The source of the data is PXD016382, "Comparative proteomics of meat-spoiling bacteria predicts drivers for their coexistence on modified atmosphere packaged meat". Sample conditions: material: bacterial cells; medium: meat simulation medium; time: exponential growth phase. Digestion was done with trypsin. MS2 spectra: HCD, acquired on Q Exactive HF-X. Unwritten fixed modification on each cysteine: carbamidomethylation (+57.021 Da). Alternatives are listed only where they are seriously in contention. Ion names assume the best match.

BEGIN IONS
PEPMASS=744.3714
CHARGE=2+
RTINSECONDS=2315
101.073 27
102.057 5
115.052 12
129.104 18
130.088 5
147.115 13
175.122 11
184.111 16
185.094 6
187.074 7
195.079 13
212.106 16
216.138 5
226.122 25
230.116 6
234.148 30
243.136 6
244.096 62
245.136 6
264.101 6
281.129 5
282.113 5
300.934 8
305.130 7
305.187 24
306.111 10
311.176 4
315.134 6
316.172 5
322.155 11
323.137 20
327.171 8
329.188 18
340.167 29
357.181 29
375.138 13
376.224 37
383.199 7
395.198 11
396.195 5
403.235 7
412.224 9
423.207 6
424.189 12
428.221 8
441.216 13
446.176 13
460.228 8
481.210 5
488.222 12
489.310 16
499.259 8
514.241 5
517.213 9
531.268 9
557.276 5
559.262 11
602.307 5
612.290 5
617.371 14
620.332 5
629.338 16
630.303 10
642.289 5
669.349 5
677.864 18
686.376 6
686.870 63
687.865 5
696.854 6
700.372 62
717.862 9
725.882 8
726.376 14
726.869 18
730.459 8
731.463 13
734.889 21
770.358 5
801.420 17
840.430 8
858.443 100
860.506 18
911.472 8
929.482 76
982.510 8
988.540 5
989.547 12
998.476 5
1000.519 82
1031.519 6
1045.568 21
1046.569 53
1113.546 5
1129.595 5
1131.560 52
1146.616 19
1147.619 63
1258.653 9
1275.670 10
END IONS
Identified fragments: imm. E at 102.06, b2 at 115.05, y1 at 175.12, AGT-18 internal at 212.11, AGT internal at 230.12, b3 at 244.10, IMA internal at 316.17, AGTP internal at 327.17, a4 at 329.19, b4 at 357.18, y3 at 403.24, a5 at 460.23, b5 at 488.22, a6 at 531.27, y11-18^2 at 557.28, b6 at 559.26, a7 at 602.31, b7-18 at 612.29, b7 at 630.30, y6 at 700.37, b9-18 at 770.36, y7 at 801.42, y8-18 at 840.43, y8 at 858.44, y9-18 at 911.47, y9 at 929.48, y10-18 at 982.51, y10 at 1000.52, y11-18 at 1113.55, y11 at 1131.56
Matches:
- GGEIMAAGTPAEVER (prob. 0.99)
PTMs: none; Error: +13.2 ppm; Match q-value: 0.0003; Precursor neutral mass: 1486.728 Da; Order not shown by the fragments: P10-E12, V13-E14